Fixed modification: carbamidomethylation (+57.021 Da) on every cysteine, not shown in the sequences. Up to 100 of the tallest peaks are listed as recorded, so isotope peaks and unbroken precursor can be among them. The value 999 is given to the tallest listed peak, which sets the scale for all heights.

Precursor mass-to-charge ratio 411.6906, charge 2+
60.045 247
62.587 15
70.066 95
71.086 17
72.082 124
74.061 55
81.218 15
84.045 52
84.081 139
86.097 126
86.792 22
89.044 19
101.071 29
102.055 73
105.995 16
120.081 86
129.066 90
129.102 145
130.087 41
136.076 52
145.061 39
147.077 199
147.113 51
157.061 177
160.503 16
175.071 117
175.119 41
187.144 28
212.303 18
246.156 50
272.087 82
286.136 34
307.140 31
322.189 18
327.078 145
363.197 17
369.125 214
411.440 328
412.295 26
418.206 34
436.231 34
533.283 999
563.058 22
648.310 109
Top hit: SSDPNFR
Posterior probability: 99%
Theoretical neutral mass: 821.3668 Da | Precursor error: -0.2 ppm | Share of listed intensity explained: 51% | Bond coverage: 5 of 6 | From protein: Multicopper oxidase, type 3 (Fjoh_3078, A5FFC4) | Position in protein: 252-258
Assignments: 175.119 = y1 +R; 322.189 = y2 +F; 436.231 = y3 +N; 533.283 = y4 +P; 648.310 = y5 +D; 175.071 = b2 +SS; 157.061 = b2-H2O; 272.087 = b3-H2O; 60.045 = a1; 147.077 = a2; 70.066 = immonium P; 120.081 = immonium F

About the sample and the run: Taxon: Flavobacterium johnsoniae. Sample conditions: strain: CJ1827 (streptomycin-resistant derivative of ATCC 17061); material: cell lysate; medium: Casitone Yeast Extract (CYE); extract: anti-GFP co-immunoprecipitation after DSSO cross-linking. Cleavage enzyme: trypsin. Mass spectrometer: Q Exactive Plus. Fragments with a clear isotope pattern were recalculated as singly charged ions.